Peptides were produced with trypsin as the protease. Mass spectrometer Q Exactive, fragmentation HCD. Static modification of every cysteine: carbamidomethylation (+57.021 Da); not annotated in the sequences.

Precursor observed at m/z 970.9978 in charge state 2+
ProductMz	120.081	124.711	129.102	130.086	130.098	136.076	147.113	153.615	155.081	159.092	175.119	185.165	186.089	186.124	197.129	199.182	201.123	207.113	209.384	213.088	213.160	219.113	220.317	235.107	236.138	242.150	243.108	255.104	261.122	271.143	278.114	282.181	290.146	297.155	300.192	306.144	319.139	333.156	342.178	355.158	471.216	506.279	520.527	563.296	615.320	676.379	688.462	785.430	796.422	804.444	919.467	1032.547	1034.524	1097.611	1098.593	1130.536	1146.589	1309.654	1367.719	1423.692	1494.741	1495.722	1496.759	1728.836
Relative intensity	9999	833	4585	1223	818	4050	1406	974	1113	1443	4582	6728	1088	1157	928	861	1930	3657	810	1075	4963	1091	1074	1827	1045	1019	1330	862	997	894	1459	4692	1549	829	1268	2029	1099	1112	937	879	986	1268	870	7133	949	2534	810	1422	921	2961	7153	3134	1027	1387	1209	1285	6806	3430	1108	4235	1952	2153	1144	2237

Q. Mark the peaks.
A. y(1) = 175.119; y(4) = 506.279; y(5) = 563.296; y(6) = 676.379; y(7) = 804.444; y(8) = 919.467; y(9) = 1032.547; y(10) = 1146.589; y(11) = 1309.654; y(12) = 1423.692; y(13) = 1494.741; y(15) = 1728.836; b(2) = 213.160; b(3) = 300.192; b(3)-18 = 282.181; b(6)-17 = 615.320; a(2) = 185.165; internal-AN = 186.089; internal-IS = 201.123; internal-SF-28 = 207.113; internal-FA = 219.113; internal-SF = 235.107; internal-QI = 242.150; internal-NY = 278.114; internal-SFA = 306.144; internal-FAN = 333.156; internal-NIDQ = 471.216; immonium F = 120.081; immonium Y = 136.076

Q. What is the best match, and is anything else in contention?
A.
1) VISFANYNIDQIGSMIR (prob. 0.99)

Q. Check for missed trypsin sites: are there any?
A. No missed cleavages.

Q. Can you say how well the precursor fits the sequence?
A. The deviation from the calculated m/z of 970.9986 is -0.8 ppm.

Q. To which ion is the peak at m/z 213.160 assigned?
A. m/z 213.160, ion b(2), the first 2 residues (VI), charge 1+.